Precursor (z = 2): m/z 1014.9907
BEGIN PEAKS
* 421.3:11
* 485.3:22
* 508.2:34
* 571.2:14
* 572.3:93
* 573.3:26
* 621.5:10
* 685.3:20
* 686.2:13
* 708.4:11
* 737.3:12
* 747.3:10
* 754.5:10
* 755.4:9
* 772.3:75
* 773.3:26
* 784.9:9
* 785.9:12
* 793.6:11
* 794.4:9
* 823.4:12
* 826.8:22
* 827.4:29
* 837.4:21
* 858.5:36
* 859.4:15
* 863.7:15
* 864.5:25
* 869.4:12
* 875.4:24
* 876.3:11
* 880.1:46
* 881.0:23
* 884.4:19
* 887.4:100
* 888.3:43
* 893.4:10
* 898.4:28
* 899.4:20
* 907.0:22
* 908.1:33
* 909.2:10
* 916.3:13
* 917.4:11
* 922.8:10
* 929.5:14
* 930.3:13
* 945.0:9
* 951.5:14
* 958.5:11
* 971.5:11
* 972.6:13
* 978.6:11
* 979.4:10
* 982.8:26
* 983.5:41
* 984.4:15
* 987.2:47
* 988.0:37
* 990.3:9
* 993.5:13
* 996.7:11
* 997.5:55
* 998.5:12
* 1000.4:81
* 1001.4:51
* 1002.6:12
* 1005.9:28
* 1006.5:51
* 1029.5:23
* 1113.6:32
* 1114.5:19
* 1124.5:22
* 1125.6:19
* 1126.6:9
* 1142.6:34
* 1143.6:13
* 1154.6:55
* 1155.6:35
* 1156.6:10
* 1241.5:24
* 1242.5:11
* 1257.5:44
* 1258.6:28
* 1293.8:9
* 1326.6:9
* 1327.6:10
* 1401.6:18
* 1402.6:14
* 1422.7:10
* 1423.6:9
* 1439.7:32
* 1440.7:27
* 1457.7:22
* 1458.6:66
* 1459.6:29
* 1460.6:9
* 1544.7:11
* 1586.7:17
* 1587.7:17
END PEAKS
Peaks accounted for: 485.3: y3, 572.3: y4, 685.3: y5, 772.3: y6, 887.4: y7, 1000.4: y8, 1113.6: y9, 1241.5: y10, 621.5: y10^2, 1401.6: y11, 1458.6: y12, 1586.7: y13, 858.5: y14^2, 908.1: y15^2, 958.5: y16^2, 571.2: b5, 916.3: b8, 1029.5: b9, 1142.6: b10, 1257.5: b11, 1457.7: b13, 1544.7: b14, 869.4: y7-H2O, 898.4: b8-H2O, 1124.5: b10-H2O, 1326.6: b12-H2O, 1327.6: b12-NH3, 1439.7: b13-H2O, 573.3: y4 iso1, 773.3: y6 iso1, 888.3: y7 iso1, 899.4: b8-H2O iso1, 1001.4: y8 iso1, 1114.5: y9 iso1, 1143.6: b10 iso1, 1242.5: y10 iso1, 1258.6: b11 iso1, 1402.6: y11 iso1, 1459.6: y12 iso1, 1587.7: y13 iso1
Proposed peptides:
1. LTVEQGC[+57.0215]QILDSLSYM[+15.9949]R (0.99)
Mods: carbamidomethylation on C7 and oxidation on M16
Elemental formula: C85H141N23O30S2
Calculated monoisotopic mass: 2027.9656 Da
Intensity explained: 52%
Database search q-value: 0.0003
Neutral mass: 2027.967 Da

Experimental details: Conditions of this sample: run type: standard; material: synthetic tryptic peptide pool. Mass spectrometer Orbitrap Fusion ETD, fragmentation CID. Fragments were measured at unit resolution, so match them within 0.5 m/z. Sample: chemically synthesised peptides.